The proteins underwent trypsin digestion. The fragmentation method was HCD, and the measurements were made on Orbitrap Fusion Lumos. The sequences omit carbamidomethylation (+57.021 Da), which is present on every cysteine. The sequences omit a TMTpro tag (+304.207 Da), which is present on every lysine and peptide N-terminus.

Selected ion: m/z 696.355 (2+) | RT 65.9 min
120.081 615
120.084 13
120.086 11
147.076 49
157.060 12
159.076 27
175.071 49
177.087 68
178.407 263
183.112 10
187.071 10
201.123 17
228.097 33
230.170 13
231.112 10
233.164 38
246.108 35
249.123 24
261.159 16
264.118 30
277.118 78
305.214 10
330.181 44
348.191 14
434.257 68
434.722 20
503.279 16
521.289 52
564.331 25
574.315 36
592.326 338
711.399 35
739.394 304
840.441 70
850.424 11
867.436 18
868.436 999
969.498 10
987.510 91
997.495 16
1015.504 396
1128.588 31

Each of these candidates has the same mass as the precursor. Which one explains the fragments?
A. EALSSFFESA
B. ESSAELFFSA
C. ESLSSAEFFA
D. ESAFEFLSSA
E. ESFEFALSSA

Answer: D
Matched b and y ions by option: 2 for A, 3 for B, 2 for C, 9 for D and 6 for E.

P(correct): 99%
Identified fragments: {"immonium F": 120.081, "int(SS-CO)": 147.076, "int(SS-H2O)": 157.060, "y2-H2O": 159.076, "int(SS)": 175.071, "y2": 177.087, "int(LS-H2O)": 183.112, "int(LS)": 201.123, "int(FL-CO)": 233.164, "y3-H2O": 246.108, "int(FE-CO)": 249.123, "int(FL)": 261.159, "y3": 264.118, "int(FE)": 277.118, "tag ion": 305.214, "int(FLS-H2O)": 330.181, "int(FLS)": 348.191, "b1": 434.257, "b2-H2O": 503.279, "b2": 521.289, "a3": 564.331, "b3-H2O": 574.315, "b3": 592.326, "a4": 711.399, "b4": 739.394, "a5": 840.441, "b5-H2O": 850.424, "b5": 868.436, "a6": 987.510, "b6-H2O": 997.495, "b6": 1015.504, "b7": 1128.588}